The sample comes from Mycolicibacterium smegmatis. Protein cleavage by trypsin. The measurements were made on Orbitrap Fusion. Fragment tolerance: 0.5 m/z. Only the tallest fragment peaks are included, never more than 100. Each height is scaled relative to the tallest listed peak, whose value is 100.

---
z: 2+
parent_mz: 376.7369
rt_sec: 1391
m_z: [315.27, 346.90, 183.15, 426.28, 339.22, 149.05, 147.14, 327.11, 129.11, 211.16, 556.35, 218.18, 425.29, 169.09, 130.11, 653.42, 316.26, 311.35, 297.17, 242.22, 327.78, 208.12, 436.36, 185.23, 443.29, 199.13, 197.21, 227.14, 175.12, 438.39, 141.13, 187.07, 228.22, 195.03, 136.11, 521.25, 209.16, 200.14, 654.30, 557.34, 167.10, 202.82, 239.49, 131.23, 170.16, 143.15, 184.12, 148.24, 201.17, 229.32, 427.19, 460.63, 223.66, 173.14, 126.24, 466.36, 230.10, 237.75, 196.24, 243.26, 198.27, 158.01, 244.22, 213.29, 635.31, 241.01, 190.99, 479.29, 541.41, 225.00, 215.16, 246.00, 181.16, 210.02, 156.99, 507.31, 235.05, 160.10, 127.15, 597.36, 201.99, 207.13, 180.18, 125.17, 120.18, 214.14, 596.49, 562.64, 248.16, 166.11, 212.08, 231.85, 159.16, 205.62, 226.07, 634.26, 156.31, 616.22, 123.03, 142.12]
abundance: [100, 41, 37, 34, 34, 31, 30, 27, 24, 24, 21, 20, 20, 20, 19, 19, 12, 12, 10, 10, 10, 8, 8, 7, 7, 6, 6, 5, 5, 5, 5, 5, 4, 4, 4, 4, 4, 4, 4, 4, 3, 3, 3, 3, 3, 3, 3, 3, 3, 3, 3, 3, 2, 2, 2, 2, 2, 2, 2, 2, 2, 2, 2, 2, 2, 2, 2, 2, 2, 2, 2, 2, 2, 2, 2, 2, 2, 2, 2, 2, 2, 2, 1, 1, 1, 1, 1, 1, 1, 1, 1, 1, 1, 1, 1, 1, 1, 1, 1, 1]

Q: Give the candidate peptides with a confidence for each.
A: VPLQPAK
Confidence: 0.99

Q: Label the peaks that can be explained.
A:
129.11 → y1-H2O
147.14 → y1
169.09 → a2
197.21 → b2
218.18 → y2
297.17 → y3-H2O
315.27 → y3
425.29 → y4-H2O
426.28 → y4-NH3
427.19 → y4-NH3 M+1
438.39 → b4
443.29 → y4
556.35 → y5
557.34 → y5 M+1
653.42 → y6
654.30 → y6 M+1

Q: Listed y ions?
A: y1, y2, y3, y4, y5 and y6.